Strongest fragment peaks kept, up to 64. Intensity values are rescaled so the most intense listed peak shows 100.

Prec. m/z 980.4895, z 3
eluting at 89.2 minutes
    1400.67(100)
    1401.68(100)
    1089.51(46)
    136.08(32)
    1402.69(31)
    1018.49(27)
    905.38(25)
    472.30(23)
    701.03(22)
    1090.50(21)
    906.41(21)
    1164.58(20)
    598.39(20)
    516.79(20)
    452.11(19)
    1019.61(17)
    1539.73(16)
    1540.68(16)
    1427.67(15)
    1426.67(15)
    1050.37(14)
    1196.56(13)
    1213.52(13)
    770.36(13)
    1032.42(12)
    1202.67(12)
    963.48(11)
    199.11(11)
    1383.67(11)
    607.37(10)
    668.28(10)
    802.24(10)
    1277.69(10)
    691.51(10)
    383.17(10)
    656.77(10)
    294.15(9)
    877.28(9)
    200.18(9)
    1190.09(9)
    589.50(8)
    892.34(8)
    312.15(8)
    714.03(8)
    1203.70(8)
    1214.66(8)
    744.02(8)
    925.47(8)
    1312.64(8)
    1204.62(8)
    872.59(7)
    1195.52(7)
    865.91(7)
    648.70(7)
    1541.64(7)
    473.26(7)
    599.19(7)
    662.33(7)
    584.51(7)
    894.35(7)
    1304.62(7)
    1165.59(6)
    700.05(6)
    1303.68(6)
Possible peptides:
#1 ADHQPITEASYVNIPTIALCNTDSPLR | 40%
#2 ADHQPLTEASYVNIPTIALCNTDSPLR | 40%
#3 ADHQPLTEASYVNLPTIALCNTDSPLR | 15%
Leucine and isoleucine cannot be told apart here.
Observed mass: 2938.447 Da
Identified fragments under the best match:
imm Y	136.08
y5++	294.15
b4	452.11
y4	472.30
y4 isotope	473.26
b11++	607.37
b12++	656.77
b6	662.33
y13++	701.03
b13++	714.03
b14++	770.36
y7	802.24
b8	892.34
y8	905.38
b9	963.48
y9	1018.49
y9 isotope	1019.61
b10-H2O	1032.42
b10	1050.37
y10	1089.51
y10 isotope	1090.50
b11-H2O	1195.52
y22++ or b11-NH3	1196.56
y11	1202.67
y11 isotope	1203.70
b11	1213.52
b11 isotope	1214.66
y12	1303.68
b12	1312.64
b26++ or y13-NH3	1383.67
y13	1400.67
y13 isotope	1401.68
b13	1426.67
b13 isotope	1427.67
b14	1539.73
b14 isotope	1540.68

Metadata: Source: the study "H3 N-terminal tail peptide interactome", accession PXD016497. Material from Xenopus laevis was analysed. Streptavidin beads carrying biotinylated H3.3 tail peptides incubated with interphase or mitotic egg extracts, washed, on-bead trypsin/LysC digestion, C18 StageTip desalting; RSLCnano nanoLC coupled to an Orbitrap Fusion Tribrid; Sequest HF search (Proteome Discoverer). Conditions of this sample: material: egg extract; extract: biotinylated H3.3 N-terminal tail peptide pull-down, streptavidin beads. Digestion of the proteins employed trypsin. Precursor fragmentation: HCD. Fragment tolerance: 0.5 m/z.